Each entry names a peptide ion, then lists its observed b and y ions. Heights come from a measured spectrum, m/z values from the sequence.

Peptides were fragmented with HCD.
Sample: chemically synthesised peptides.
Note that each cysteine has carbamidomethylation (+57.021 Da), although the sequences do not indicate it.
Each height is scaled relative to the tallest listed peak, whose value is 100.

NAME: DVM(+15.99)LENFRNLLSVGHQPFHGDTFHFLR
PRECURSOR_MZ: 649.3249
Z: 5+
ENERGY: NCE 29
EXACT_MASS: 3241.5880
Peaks
#1 175.119:15% y1
#2 215.103:100% b2
#3 286.669:18% y4++
#4 288.203:8% y2
#5 360.203:4% y5++
#6 362.138:97% b3
#7 410.727:25% y6++
#8 435.271:19% y3
#9 458.563:11% y11+++
#10 475.222:9% b4
#11 496.751:19% y8++
#12 546.936:18% y13+++
#13 565.281:38% y9++
#14 565.943:24% y14+++
#15 572.330:23% y4
#16 581.294:5% b15+++
#17 598.966:22% y15+++
#18 624.806:11% b10++
#19 627.976:82% y16+++
#20 638.815:14% y10++
#21 656.332:7% b17+++
#22 665.671:48% y17+++
#23 687.341:97% y11++
#24 703.366:8% y18+++
#25 719.399:12% y5
#26 751.370:18% y12++
#27 774.398:16% b13++
#28 819.900:21% y13++
#29 842.436:7% y21+++
#30 848.411:36% y14++
#31 880.451:13% y22+++
#32 897.945:11% y15++
#33 923.465:25% y23+++
#34 935.467:9% b16++
#35 935.473:9% y7
#36 941.461:60% y16++
#37 992.495:22% y8
#38 998.003:11% y17++
#39 1373.675:11% y11

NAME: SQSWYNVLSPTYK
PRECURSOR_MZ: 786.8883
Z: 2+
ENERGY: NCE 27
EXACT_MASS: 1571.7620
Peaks
#1 147.113:5% y1
#2 216.098:100% b2
#3 303.130:40% b3
#4 310.176:10% y2
#5 411.224:5% y3
#6 489.209:7% b4
#7 508.277:80% y4
#8 542.787:1% y9++
#9 595.309:74% y5
#10 635.827:2% y10++
#11 652.273:5% b5
#12 679.343:1% y11++
#13 708.393:65% y6
#14 743.372:1% y12++
#15 766.315:3% b6
#16 807.461:22% y7
#17 865.384:8% b7
#18 921.504:55% y8
#19 978.468:3% b8
#20 1065.500:2% b9
#21 1084.567:64% y9
#22 1263.600:1% b11
#23 1270.647:27% y10
#24 1357.679:60% y11
#25 1426.664:1% b12

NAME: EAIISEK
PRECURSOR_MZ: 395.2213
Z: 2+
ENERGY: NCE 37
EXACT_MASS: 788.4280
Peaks
#1 147.113:69% y1
#2 201.087:9% b2
#3 276.155:21% y2
#4 363.187:100% y3
#5 476.271:43% y4
#6 660.393:1% y6

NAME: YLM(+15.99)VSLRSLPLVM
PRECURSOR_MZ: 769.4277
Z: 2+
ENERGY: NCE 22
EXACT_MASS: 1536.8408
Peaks
#1 150.058:6% y1
#2 249.127:27% y2
#3 277.155:7% b2
#4 424.190:12% b3
#5 459.264:83% y4
#6 523.258:7% b4
#7 540.299:9% b9++
#8 572.348:3% y5
#9 588.826:29% b10++
#10 610.291:3% b5
#11 645.368:77% b11++
#12 694.902:86% b12++
#13 815.481:6% y7
#14 879.476:5% b7
#15 928.565:4% y8
#16 966.508:3% b8
#17 1015.597:13% y9
#18 1079.592:100% b9
#19 1114.665:9% y10
#20 1261.701:6% y11
#21 1289.729:28% b11
#22 1388.797:4% b12